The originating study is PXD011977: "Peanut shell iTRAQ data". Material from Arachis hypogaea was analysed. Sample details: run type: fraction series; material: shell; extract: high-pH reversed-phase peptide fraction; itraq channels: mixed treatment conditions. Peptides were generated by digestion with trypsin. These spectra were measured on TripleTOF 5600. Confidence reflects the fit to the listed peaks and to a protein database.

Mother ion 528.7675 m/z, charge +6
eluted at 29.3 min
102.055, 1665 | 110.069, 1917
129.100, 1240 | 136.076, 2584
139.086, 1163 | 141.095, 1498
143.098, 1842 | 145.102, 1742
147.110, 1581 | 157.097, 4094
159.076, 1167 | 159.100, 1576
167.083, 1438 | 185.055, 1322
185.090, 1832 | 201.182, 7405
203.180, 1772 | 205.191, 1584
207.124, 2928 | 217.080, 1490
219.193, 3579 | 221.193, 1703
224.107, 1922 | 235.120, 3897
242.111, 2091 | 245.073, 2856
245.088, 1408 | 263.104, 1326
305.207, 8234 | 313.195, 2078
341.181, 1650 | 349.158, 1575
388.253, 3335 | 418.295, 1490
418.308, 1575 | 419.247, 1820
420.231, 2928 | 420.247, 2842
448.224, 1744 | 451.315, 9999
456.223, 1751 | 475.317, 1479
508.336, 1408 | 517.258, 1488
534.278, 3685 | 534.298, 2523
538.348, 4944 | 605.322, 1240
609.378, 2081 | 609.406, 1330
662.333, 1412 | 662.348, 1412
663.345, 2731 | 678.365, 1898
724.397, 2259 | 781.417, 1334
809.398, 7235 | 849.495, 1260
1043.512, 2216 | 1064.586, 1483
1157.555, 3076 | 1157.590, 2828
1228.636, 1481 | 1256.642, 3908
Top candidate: [+304.2054]-N[+0.9840]NAGFPHNVVFDEDEIPSGVDASK[+304.2054]
Estimated confidence: uncertain
Alternative assignments: [+304.2054]-NN[+0.9840]AGFPHNVVFDEDEIPSGVDASK[+304.2054] (uncertain)
The site of the modification is ambiguous.
Fragment matches under the best match:
| m/z | ion |
|---|---|
| 451.315 | y1 |
| 809.398 | b5 |
| 538.348 | y2 |
| 1256.642 | b9 |
| 534.278 | b2 |
| 1157.555 | b8 |
| 420.247 | b1 |
| 1043.512 | b7 |
| 242.111 | internal PSG |
| 609.378 | y3 |
| 110.069 | Imm-H |
| 678.365 | b10^2+ |
| 102.055 | Imm-E |
| 341.181 | internal PSGV |
| 349.158 | internal PHN |
| 517.258 | b2-17 |
| 1064.586 | y8 |
| 1228.636 | a9 |
| 662.348 | b4 |
| 781.417 | a5 |
| 605.322 | b3 |